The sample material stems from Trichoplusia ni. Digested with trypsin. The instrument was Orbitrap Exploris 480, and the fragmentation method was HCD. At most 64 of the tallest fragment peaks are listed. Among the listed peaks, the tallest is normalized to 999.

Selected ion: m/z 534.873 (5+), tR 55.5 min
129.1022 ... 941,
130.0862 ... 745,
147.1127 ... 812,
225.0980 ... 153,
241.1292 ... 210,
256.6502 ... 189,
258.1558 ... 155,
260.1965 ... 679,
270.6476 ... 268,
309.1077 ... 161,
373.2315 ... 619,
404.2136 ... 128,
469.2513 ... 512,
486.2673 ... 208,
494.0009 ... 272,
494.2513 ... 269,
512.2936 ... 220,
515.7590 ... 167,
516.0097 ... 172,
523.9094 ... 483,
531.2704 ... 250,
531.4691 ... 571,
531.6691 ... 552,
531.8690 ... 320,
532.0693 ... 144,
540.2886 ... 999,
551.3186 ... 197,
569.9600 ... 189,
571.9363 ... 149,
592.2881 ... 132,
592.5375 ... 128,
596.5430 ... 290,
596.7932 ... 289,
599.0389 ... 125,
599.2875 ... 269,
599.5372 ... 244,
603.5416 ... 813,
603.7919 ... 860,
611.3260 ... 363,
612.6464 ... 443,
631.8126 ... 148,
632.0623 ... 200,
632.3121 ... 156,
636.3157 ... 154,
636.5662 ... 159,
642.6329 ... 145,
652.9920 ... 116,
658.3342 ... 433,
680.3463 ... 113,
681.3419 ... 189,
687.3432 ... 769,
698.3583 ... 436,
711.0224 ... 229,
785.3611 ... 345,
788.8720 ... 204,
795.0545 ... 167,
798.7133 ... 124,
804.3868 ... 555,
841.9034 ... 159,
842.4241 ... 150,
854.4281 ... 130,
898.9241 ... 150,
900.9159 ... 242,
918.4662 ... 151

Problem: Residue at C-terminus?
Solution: The residue is lysine (K).

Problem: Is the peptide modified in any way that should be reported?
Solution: No, nothing to report.

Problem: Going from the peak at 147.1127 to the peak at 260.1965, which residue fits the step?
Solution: Peak-to-peak difference 113.0838; matches leucine or isoleucine (L/I), residue mass 113.0841.

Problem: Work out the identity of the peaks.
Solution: b5 540.2886 | y1-H2O 129.1022 | y1 147.1127 | y17 3+ 687.3432 | y1-NH3 130.0862 | y2 260.1965 | y6 2+ 373.2315 | parent-NH3 5+ 531.4691 | b21 3+ 804.3868 | parent-NH3 5+ 13C 531.6691 | b4 469.2513 | b14 3+ 523.9094 | y15 3+ 612.6464 | b7 698.3583 | y16 3+ 658.3342 | b6 611.3260 | b14 2+ 785.3611 | parent-NH3 5+ 13C2 531.8690 | b5 2+ 270.6476 | parent-H2O 5+ 531.2704 | y18 3+ 711.0224 | a5 512.2936 | b2-NH3 241.1292 | EIRS internal 486.2673 | y9 2+ 551.3186 | y14 3+ 569.9600 | b15 2+ 841.9034 | b2 258.1558 | SH internal 225.0980 | y15 2+ 918.4662 | b16 2+ 898.9241 | b17 3+ 642.6329 | parent-NH3 5+ 13C3 532.0693 | y14 2+ 854.4281 | b7-H2O 680.3463

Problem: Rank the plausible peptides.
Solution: TRPNAASHQGRDYDLNEIRSELK, 0.99

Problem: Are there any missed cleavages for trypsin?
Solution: Cleavage was missed after R11 and R19, for a total of 2.

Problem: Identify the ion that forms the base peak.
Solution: The peak at m/z 540.2886 is the ion b5, which here means the first 5 residues (TRPNA), charge 1+.

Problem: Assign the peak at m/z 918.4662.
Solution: At m/z 918.4662: y15 2+, corresponding to the last 15 residues (QGRDYDLNEIRSELK), charge 2+.

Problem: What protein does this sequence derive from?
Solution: AT-rich interactive domain-containing protein 4A isoform X2 (LOC113504862, A0A7E5WQX1), residues 828 to 850.